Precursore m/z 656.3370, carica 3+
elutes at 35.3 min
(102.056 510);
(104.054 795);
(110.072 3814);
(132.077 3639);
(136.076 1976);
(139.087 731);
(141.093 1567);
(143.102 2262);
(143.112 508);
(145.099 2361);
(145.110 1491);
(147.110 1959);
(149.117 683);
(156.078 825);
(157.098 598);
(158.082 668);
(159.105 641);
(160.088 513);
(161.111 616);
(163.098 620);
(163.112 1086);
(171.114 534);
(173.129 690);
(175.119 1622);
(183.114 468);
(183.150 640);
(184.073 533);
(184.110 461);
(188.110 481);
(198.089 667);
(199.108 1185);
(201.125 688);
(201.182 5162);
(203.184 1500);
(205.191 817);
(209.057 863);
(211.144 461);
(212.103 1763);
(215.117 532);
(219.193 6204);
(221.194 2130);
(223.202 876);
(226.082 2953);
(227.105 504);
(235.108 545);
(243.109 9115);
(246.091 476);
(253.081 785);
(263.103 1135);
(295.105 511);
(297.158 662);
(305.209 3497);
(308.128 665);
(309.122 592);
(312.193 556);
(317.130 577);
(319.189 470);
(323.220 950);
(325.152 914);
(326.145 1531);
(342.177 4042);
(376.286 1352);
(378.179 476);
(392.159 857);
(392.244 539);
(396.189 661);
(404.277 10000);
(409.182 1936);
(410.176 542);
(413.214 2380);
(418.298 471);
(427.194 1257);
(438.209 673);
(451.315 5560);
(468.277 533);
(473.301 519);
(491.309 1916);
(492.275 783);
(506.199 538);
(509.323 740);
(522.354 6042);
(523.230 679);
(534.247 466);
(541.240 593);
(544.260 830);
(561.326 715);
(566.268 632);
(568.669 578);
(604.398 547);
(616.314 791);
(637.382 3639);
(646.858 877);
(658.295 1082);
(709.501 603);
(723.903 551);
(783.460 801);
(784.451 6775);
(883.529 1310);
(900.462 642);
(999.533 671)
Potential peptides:
  NQVAMNPNNTVFDAK(itraq8) [very high]
Mods: an iTRAQ 8-plex tag on K15 | Chemical formula: C77[13C]7H135N24[15N]O27S | Theoretical neutral mass: 1965.9885 Da | Cleavages seen: 10 of 14 | Measured neutral mass: 1965.989 Da | Order not fixed by the main ion series: N1-Q2, P7-T10
Fragment annotation:
* 451.315 = y1
* 522.354 = y2
* 637.382 = y3
* 319.189 = y3(2+)
* 784.451 = y4
* 883.529 = y5
* 243.109 = b2
* 342.177 = b3
* 413.214 = b4
* 544.260 = b5
* 658.295 = b6
* 226.082 = b2-NH3
* 325.152 = b3-NH3
* 396.189 = b4-NH3
* 215.117 = a2
* 317.130 = int AMN
* 326.145 = int NPN
* 427.194 = int PNNT
* 104.054 = imm(M)

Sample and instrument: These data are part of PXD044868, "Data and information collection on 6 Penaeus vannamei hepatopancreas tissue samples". The biological source of the sample is Penaeus vannamei. Conditions of this sample: material: hepatopancreas; treatment: white spot syndrome virus infection; time: 12 h post infection. Proteolysis was carried out with trypsin. Instrument for these spectra: Q Exactive HF.